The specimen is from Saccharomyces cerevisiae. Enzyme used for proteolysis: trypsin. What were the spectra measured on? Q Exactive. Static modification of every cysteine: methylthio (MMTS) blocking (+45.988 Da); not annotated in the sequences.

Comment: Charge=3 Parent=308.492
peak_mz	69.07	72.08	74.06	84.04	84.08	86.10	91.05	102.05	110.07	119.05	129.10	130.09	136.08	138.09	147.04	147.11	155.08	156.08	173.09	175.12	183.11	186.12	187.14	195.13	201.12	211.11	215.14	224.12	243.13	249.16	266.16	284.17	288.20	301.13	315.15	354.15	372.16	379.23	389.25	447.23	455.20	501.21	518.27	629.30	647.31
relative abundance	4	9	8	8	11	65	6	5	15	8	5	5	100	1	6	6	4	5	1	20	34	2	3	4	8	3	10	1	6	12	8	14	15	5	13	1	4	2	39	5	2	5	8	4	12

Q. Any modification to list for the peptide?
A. No modification to report.

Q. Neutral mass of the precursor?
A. The value is 922.454 Da, the product of (m/z − 1.00728) and 3.

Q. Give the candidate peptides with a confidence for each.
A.
- YIEAYHK [99%]

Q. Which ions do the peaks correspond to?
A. 74.06 y1 2+, 84.04 imm E-H2O, 84.08 imm K-NH3, 86.10 imm L/I, 102.05 imm E, 110.07 imm H, 129.10 y1-H2O, 130.09 y1-NH3, 136.08 imm Y, 147.11 y1, 215.14 int(IE-CO), 224.12 y3 2+, 243.13 int(IE), 249.16 a2, 266.16 y2-H2O, 284.17 y2, 301.13 int(YH), 315.15 y5-H2O 2+, 372.16 int(AYH), 447.23 y3, 501.21 int(EAYH), 518.27 y4, 629.30 y5-H2O, 647.31 y5